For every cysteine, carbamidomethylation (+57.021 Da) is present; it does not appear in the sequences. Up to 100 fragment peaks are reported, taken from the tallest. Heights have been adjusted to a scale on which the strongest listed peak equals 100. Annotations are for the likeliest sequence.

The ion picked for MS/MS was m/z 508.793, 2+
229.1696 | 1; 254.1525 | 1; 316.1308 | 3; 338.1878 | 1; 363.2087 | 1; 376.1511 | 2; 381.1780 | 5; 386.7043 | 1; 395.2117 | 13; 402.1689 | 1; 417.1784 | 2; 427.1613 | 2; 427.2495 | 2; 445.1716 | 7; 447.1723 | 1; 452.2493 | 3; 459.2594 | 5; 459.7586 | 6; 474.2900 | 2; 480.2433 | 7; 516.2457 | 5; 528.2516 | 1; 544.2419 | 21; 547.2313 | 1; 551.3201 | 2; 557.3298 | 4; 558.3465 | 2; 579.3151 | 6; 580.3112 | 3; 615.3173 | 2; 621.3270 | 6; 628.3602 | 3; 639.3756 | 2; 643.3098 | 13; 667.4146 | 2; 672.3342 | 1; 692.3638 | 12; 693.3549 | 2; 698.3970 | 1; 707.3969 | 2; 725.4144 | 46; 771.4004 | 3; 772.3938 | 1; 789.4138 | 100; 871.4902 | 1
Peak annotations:
474.2900  y4
621.3270  y5 +M[Oxidation]
692.3638  y6 +A
789.4138  y7 +P
395.2117  y7^2+
459.2594  y8^2+ +K
672.3342  b6
771.4004  b7 +V
557.3298  y5-CH4SO
628.3602  y6-CH4SO
725.4144  y7-CH4SO
772.3938  y7-NH3
316.1308  internal PAM[Oxidation]
376.1511  internal M[Oxidation]EV
445.1716  internal PAM[Oxidation]E
544.2419  internal PAM[Oxidation]EV
643.3098  internal PAM[Oxidation]EVV
459.7586  y8^2+ iso1
Best hit: VKPAM[Oxidation]EVVK
How sure: confident
Modifications: oxidation on M5 | Formula: C45H81N11O13S | Calculated mass: 1015.5736 Da | Intensity explained: 81% | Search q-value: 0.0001 | Neutral mass: 1015.571 Da

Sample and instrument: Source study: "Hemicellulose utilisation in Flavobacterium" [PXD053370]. Sample: Flavobacterium sp. F52. Recorded for this sample: strain: DSM2064 (UW101); material: whole cells; medium: minimal A medium with xyloglucan. For digestion, trypsin was used. Acquisition instrument: Orbitrap Fusion.